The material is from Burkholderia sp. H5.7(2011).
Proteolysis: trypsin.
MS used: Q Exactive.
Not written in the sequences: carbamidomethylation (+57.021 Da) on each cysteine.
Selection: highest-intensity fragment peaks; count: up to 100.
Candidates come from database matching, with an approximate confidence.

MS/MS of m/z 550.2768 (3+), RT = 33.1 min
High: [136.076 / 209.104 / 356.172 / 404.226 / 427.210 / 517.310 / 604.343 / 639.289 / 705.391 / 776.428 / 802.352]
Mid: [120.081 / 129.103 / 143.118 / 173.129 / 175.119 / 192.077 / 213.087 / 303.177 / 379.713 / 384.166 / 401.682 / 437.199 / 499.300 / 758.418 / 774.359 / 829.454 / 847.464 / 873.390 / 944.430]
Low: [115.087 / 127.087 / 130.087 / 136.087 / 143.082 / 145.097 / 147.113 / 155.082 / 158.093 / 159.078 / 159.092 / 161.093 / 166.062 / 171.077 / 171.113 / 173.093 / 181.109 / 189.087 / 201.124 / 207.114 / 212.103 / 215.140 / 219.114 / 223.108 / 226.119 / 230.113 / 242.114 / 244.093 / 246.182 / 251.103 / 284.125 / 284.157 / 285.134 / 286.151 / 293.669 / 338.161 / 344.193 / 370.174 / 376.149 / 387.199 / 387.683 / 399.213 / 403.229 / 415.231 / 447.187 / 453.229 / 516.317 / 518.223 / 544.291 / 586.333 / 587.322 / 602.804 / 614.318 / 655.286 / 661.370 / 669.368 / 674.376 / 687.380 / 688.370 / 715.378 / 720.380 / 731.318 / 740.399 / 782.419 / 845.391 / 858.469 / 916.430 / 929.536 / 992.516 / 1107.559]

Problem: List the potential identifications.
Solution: AHFAPDYAATSLTQR 0.99

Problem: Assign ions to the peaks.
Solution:
- AA-CO internal, 115.09
- immonium F, 120.08
- immonium Y, 136.08
- AA internal, 143.08
- AT-CO internal, 145.10
- AT-H2O internal, 155.08
- y1-NH3, 158.09
- TS-CO internal, 161.09
- TS-H2O internal, 171.08
- AT internal, 173.09
- SL-CO internal, 173.13
- y1, 175.12
- a2, 181.11
- TS internal, 189.09
- SL internal, 201.12
- b2, 209.10
- TQ-H2O internal, 212.10
- PD internal, 213.09
- LT internal, 215.14
- FA internal, 219.11
- TQ internal, 230.11
- APD internal, 284.13
- HF internal, 285.13
- y2-NH3, 286.15
- y5-H2O^2, 293.67
- y2, 303.18
- b3-H2O, 338.16
- y6-H2O^2, 344.19
- b3, 356.17
- PDY internal, 376.15
- y7-H2O^2, 379.71
- y3-NH3, 387.20
- a4, 399.21
- b7^2, 401.68
- y3, 404.23
- y8-H2O^2, 415.23
- b4, 427.21
- b8^2, 437.20
- APDY internal, 447.19
- HFAP internal, 453.23
- y4-H2O, 499.30
- y4, 517.31
- PDYAA internal, 518.22
- y5-H2O, 586.33
- y11-H2O^2, 602.80
- y5, 604.34
- b6, 639.29
- y6-H2O, 687.38
- y6-NH3, 688.37
- y6, 705.39
- y7-H2O, 758.42
- a7, 774.36
- y7, 776.43
- b7, 802.35
- y8-H2O, 829.45
- a8, 845.39
- y8, 847.46
- b8, 873.39
- a9, 916.43
- b9, 944.43
- y9-H2O, 992.52

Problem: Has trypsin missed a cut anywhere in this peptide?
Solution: No site was missed.

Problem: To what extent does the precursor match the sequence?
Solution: The error is +4.9 ppm, given a calculated m/z of 550.2741.

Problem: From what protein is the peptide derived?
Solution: Glutathione S-transferase-like protein (yfcF_1, A0AAE8T184, Burkholderia cepacia), residues 44 to 58 (other genes whose proteins hold it: 4).